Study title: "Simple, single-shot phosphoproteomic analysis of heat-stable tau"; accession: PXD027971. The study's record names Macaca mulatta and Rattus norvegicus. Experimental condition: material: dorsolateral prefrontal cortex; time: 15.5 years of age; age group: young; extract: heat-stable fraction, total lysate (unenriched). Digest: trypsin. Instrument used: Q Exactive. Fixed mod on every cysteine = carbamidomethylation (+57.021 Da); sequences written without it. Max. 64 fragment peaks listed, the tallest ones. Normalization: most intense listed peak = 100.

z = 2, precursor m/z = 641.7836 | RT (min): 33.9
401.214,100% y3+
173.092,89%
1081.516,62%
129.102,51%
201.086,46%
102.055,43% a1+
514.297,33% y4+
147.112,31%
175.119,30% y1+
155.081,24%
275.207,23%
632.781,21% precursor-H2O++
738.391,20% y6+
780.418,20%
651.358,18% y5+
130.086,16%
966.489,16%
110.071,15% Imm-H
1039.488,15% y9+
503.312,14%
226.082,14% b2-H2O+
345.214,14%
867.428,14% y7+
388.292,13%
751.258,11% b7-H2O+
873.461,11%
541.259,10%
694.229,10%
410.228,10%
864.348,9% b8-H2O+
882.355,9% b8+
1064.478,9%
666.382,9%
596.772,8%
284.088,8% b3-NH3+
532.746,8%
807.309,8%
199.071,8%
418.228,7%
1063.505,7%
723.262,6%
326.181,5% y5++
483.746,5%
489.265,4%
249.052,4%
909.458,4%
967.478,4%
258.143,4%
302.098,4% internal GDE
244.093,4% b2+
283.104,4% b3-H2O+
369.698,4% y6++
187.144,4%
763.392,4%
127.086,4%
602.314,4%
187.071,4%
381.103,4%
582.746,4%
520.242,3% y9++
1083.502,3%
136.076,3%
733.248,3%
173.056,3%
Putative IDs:
#1 ENGDESHLPER - confident
Modifications: none
Elemental formula: C51H79N17O22
Calculated mass: 1281.5586 Da
Error: -4.6 ppm
Matched intensity: 39%
Precursor neutral mass: 1281.553 Da
Likely co-fragmented peptide: AEDGENYDIKK (2+, m/z 641.30): y1+ 147.112, b2+ 201.086, y2+ 275.207, y3+ 388.292, y5+ 666.382, y6+ 780.418, y8+ 966.489, y9+ 1081.516